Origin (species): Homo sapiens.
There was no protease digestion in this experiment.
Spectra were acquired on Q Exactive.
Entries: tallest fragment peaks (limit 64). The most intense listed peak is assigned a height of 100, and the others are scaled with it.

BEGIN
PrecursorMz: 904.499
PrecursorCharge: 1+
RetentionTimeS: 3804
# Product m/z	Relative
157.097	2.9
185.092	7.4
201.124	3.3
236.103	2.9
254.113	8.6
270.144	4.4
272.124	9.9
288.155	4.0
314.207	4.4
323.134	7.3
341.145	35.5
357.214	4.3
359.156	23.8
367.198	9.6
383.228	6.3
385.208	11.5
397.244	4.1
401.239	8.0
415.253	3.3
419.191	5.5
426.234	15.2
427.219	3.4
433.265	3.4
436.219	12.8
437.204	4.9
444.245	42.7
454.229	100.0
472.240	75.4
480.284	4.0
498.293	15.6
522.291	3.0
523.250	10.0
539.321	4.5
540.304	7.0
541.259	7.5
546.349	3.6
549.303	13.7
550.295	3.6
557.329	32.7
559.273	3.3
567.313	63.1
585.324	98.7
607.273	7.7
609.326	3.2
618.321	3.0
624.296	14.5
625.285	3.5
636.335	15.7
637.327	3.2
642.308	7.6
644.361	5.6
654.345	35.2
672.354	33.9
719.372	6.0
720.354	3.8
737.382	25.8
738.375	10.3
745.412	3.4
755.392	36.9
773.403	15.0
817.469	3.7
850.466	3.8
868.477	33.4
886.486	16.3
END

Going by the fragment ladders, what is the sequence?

The precursor at m/z 904.499 with charge 1+ has a neutral mass of 903.492 Da.

y ladder (C-terminus first), start = water + proton (19.018):
y? 433.265: +414.247 = a stretch that the mass alone does not identify
y? 546.349: +113.084 = L/I
y? 817.469: +271.120 = possibly D + R
Subtract the last y ion from the whole peptide (MH+): 87.03 = S

b series, N-terminal residue first, counted from a proton (1.007):
b2 185.092: +184.085 = possibly P + S
b3 272.124: +87.032 = S
b4 359.156: +87.032 = S
b5 472.240: +113.084 = L/I
b6 585.324: +113.084 = L/I
b7 672.354: +87.030 = S
b8 773.403: +101.049 = T
End of the b ladder to MH+ - H2O: 113.09 = L/I

The complement of y 817.469 lies 97.05 from b 185.092: P

Matched to SPSSILSTL, 903.491 Da calc. Note that the steps do not separate L from I.

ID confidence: 99%
Peaks accounted for: 454.229 b5-H2O; 585.324 b6; 472.240 b5; 567.313 b6-H2O; 444.245 a5; 755.392 b8-H2O; 341.145 b4-H2O; 654.345 b7-H2O; 672.354 b7; 557.329 a6; 359.156 b4; 886.486 parent-H2O; 498.293 int(PSSIL); 773.403 b8; 385.208 int(PSSI); 272.124 b3; 401.239 int(SSIL); 185.092 b2; 644.361 a7; 314.207 int(SIL); 270.144 int(SSI-H2O); 288.155 int(SSI); 817.469 y8; 546.349 y5; 433.265 y4; 745.412 a8; 201.124 int(SI); 415.253 y4-H2O; 157.097 a2